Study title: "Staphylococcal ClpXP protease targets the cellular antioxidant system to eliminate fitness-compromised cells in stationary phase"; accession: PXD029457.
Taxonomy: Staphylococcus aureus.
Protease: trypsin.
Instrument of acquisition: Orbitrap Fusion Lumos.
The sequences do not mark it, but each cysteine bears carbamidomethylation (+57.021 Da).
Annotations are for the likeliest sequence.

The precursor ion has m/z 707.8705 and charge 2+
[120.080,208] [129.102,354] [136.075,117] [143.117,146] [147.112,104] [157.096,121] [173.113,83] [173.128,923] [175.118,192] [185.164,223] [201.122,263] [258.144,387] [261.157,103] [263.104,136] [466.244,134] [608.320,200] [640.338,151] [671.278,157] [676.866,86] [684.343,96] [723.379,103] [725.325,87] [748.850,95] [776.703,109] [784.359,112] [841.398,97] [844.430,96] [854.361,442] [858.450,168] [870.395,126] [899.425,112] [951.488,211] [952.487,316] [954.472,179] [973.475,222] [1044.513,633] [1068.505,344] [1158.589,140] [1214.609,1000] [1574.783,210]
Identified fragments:
147.112,y1 +K
261.157,y2 +N
640.338,y5 +HEL
858.450,y7 +AF
973.475,y8 +D
1044.513,y9 +A
1214.609,y11 +GL
201.122,b2 +TV
258.144,b3 +G
129.102,y1-18
173.128,a2
157.096,internal-VG
120.080,immonium F
Proposed peptide: TVGLADAFHELNK
Match probability: 99%
Modifications: none
Chemical formula: C63H99N17O20
Monoisotopic mass: 1413.7252 Da
Precursor error: +0.9 ppm
Matched intensity: 52%
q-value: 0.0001
Measured neutral mass: 1413.726 Da
Specificity: one end was not made by the enzyme